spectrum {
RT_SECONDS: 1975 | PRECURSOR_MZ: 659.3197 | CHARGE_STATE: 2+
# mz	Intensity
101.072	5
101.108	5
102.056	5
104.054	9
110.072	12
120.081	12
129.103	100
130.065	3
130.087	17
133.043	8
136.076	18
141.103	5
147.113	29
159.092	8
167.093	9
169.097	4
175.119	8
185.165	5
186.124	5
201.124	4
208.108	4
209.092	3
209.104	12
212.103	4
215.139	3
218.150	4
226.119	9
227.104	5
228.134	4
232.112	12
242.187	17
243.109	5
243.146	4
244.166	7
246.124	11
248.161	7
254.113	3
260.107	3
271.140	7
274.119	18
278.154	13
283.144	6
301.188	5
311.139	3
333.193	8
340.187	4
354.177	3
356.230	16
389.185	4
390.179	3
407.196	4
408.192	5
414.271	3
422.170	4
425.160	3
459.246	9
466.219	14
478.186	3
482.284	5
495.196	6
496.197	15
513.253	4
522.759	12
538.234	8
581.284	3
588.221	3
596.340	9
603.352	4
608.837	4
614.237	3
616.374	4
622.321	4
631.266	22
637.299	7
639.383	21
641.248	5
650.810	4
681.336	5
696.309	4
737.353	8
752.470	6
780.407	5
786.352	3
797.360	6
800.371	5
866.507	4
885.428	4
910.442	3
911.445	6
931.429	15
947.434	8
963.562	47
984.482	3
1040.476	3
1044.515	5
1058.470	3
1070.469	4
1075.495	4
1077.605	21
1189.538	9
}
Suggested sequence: KNQFYVMEMK (prob. 99%)
Modifications: none
Chemical formula: C59H92N14O16S2
Calculated monoisotopic mass: 1316.6257 Da
Matched intensity: 36%
Bonds covered: 9 of 9
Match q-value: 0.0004
From protein: Aminopeptidase (LOC116295370, A0A6P8I2F1)
Residues: 175-184
Precursor neutral mass: 1316.625 Da
Stretches of unproven order: none
Labelled peaks: {"imm(Q)": 101.07, "a1": 101.11, "imm(E)": 102.06, "imm(M)": 104.05, "imm(F)": 120.08, "y1-H2O": 129.10, "y1-NH3": 130.09, "imm(Y)": 136.08, "y1": 147.11, "b2-NH3": 226.12, "b2": 243.15, "y2": 278.15, "b3-NH3": 354.18, "y3-H2O": 389.19, "internal NQF": 390.18, "y3": 407.20, "y4": 538.23, "y5": 637.30, "prec-NH3++": 650.81, "b5": 681.34, "b6": 780.41, "y6": 800.37, "b7": 911.45, "y7": 947.43, "b8": 1040.48, "y8-NH3": 1058.47, "y8": 1075.50, "y9": 1189.54}

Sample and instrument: The sample derives from Actinia fragacea. The sample: extract: SDT buffer protein extract, trypsin digest. Digestion protease: trypsin. Instrument: Q Exactive HF, HCD.